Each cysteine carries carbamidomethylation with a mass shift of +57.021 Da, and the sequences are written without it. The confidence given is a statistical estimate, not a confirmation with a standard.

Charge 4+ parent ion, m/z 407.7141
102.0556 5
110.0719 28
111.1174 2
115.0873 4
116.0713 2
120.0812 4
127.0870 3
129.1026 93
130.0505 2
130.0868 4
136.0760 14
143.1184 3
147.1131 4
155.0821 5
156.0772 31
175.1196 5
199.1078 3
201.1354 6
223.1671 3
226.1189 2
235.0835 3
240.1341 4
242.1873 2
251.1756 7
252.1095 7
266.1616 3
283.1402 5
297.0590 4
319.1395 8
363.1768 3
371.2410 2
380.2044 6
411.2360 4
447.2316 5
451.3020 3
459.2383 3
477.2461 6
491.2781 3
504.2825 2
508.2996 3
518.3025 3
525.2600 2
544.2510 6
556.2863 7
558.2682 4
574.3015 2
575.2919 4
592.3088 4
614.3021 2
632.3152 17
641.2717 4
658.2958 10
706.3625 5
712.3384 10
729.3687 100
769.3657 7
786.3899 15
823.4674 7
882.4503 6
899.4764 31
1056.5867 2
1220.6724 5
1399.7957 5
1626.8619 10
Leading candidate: LKNHKYDPGQKYH
Reliability: very strong, 98%
Modifications: none; Calculated monoisotopic mass: 1626.8267 Da; Precursor error: +0.4 ppm; Organism: Mus musculus; Neutral mass: 1626.827 Da; Order not shown by the fragments: L1-K2, N3-D7
Interpreted peaks: 729.3687 y6; 156.0772 y1; 899.4764 b7; 110.0719 imm(H); 632.3152 y5; 136.0760 imm(Y); 712.3384 y6-NH3; 319.1395 y2; 252.1095 int(NH); 380.2044 int(KNH); 477.2461 int(GQKY); 544.2510 int(HKYD); 882.4503 b7-NH3; 283.1402 int(PGQ); 155.0821 int(PG); 447.2316 y3; 575.2919 y4; 558.2682 y4-NH3; 411.2360 int(PGQK); 508.2996 int(KNHK); 266.1616 int(HK); 127.0870 int(PG-CO); 574.3015 int(PGQKY); 242.1873 b2

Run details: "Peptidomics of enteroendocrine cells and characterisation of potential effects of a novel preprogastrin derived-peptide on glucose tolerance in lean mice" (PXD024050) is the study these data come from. The sample comes from Mus musculus. Protease: none. Spectra from Q Exactive.